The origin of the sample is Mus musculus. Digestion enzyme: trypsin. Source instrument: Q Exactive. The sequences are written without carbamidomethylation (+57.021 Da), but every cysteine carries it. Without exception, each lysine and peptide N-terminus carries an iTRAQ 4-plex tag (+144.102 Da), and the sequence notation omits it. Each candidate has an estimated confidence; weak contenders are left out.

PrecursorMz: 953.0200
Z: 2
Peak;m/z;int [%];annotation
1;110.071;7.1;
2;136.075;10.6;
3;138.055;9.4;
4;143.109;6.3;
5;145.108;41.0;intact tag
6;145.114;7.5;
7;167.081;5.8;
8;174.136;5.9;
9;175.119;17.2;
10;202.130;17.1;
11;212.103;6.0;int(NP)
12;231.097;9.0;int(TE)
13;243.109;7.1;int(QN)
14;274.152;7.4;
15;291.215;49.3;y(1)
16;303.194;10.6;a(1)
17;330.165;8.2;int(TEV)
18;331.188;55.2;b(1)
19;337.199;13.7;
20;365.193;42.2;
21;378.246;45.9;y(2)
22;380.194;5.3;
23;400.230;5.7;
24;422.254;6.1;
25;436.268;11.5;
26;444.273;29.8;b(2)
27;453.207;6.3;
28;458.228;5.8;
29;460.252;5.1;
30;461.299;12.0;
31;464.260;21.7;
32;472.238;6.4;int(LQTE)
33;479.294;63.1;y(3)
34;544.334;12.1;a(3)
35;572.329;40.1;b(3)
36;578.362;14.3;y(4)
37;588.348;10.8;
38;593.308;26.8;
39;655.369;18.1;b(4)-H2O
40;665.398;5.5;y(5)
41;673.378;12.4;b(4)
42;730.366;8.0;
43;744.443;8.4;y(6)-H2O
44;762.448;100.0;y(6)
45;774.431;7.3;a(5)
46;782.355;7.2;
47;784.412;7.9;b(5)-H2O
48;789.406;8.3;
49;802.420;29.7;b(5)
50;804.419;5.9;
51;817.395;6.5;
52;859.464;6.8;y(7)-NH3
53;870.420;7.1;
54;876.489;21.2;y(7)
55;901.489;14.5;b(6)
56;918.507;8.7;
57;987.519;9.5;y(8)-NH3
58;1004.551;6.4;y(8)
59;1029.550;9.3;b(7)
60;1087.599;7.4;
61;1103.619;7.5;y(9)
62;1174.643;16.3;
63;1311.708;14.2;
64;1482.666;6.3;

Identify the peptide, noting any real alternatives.
WLQTEVQNPSVTSK (99%)

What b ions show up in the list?
b1, b2, b3, b4, b5, b6 and b7.

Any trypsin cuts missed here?
There are none.